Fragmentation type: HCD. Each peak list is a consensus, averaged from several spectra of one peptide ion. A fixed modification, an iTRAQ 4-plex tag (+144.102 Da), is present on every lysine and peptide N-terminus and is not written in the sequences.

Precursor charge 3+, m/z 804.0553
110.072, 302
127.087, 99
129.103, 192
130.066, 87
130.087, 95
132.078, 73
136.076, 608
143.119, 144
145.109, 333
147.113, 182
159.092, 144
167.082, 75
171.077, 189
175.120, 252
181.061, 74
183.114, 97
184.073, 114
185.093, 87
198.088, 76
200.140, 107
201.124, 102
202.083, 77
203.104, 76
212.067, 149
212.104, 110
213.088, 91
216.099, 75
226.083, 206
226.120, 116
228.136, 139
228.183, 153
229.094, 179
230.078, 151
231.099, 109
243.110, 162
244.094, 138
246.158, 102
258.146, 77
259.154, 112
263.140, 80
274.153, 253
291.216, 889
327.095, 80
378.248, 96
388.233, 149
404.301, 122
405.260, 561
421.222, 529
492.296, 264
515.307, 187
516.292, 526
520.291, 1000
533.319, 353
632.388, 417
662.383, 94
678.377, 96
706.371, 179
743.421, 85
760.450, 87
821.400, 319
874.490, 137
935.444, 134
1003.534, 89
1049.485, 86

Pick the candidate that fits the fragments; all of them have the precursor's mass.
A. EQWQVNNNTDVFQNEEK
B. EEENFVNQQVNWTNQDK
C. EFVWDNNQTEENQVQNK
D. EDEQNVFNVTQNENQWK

Option C, EFVWDNNQTEENQVQNK. The number of matched b and y ions is 2 for A, 4 for B, 14 for C and 2 for D.

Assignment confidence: 99%
Interpreted peaks: 145.109 = tag ion, 159.092 = imm W, 200.140 = internal QV-CO, 202.083 = internal DN-CO, 203.104 = internal TE-CO, 213.088 = internal TE-H2O, 216.099 = internal EN-CO, 226.083 = internal EN-H2O, 228.136 = internal QV, 229.094 = internal NN, 230.078 = internal DN, 231.099 = internal TE, 243.110 = internal NQ, 244.094 = internal EN, 246.158 = a1, 274.153 = b1, 291.216 = y1, 388.233 = y2-NH3, 405.260 = y2, 421.222 = b2, 492.296 = a3, 515.307 = y3-H2O, 516.292 = y3-NH3, 520.291 = b3, 533.319 = y3, 632.388 = y4, 678.377 = a4, 706.371 = b4, 743.421 = y5-NH3, 760.450 = y5, 821.400 = b5, 874.490 = y6, 935.444 = b6, 1003.534 = y7, 1049.485 = b7